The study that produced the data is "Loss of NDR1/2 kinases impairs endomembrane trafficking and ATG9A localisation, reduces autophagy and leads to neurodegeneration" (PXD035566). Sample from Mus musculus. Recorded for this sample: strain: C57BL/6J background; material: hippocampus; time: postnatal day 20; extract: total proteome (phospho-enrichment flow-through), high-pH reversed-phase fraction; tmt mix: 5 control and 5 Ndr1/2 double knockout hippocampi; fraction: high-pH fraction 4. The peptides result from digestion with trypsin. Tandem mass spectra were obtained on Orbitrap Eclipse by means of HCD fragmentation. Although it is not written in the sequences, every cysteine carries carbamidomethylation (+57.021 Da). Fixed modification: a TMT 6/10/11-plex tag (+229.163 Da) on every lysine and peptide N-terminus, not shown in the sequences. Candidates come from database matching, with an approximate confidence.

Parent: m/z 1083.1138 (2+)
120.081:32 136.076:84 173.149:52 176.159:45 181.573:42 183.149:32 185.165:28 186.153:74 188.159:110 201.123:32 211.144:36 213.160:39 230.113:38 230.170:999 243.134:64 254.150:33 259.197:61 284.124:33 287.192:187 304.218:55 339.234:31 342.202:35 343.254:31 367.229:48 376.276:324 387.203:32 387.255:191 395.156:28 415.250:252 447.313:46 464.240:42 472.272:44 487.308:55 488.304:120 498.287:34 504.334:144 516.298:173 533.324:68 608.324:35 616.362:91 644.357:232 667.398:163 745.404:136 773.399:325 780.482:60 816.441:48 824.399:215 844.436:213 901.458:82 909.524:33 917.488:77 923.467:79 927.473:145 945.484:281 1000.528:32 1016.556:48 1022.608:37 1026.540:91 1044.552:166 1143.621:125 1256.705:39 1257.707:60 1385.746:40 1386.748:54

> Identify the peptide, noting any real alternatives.
GQTQEATVVLEIYQK, secure, 99%

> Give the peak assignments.
136.076 (imm Y), 185.165 (internal-VL-28), 201.123 (internal-TV), 213.160 (internal-VL), 230.113 (internal-QT), 230.170 (whole tag), 243.134 (internal-LE), 259.197 (a1), 287.192 (b1), 342.202 (internal-VLE), 376.276 (y1), 387.255 (a2), 415.250 (b2), 487.308 (y2-17), 488.304 (a3), 498.287 (b3-18), 504.334 (y2), 516.298 (b3), 616.362 (a4), 644.357 (b4), 667.398 (y3), 745.404 (a5), 773.399 (b5), 780.482 (y4), 816.441 (a6), 844.436 (b6), 909.524 (y5), 917.488 (a7), 927.473 (b7-18), 945.484 (b7), 1016.556 (a8), 1022.608 (y6), 1026.540 (b8-18), 1044.552 (b8), 1143.621 (b9), 1256.705 (b10), 1385.746 (b11), 1386.748 (b11 isotope)